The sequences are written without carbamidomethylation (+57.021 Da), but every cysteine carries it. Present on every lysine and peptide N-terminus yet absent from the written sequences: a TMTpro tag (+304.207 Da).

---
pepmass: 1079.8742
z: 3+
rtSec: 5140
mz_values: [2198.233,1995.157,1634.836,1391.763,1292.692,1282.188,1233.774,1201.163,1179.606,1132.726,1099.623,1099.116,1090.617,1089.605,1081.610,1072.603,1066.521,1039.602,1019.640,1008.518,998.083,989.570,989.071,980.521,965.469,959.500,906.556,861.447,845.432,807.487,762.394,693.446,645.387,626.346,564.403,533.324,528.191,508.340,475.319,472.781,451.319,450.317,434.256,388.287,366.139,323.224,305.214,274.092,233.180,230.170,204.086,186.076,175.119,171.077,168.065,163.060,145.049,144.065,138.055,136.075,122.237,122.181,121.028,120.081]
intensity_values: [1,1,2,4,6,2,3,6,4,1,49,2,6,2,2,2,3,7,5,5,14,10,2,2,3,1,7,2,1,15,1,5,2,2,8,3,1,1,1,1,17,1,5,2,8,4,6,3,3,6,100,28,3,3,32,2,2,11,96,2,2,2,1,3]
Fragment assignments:
- 451.319: y1 +K
- 564.403: y2 +L
- 693.446: y3 +E
- 807.487: y4 +N
- 906.556: y5 +V
- 1019.640: y6 +L
- 1132.726: y7 +L
- 1233.774: y8 +T
- 434.256: b1 +E
- 533.324: b2 +V
- 762.394: b4 +ND
- 1089.605: b7 +TLL
- 845.432: b5-18
- 959.500: b6-17
- 138.055: ox HexNAc fragment
- 144.065: ox HexNAc fragment
- 168.065: ox HexNAc-2H2O
- 186.076: ox HexNAc-H2O
- 204.086: ox HexNAc
- 366.139: ox HexHexNAc
- 528.191: ox Hex2HexNAc
- 998.083: Y0^2+
- 1099.623: Y1^2+
- 1201.163: Y2^2+
- 1282.188: Y3^2+
- 1995.157: Y0
- 2198.233: Y1
- 305.214: whole tag
Sequence: EVNDTLLVNELK plus an N-glycan near 1241 Da; its composition is open, taking the precursor as the M+1 isotope peak (prob. 90%)

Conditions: The sample originates from Homo sapiens. Digestion enzyme: trypsin. The spectra come from Orbitrap Exploris 480, and fragmentation was by HCD.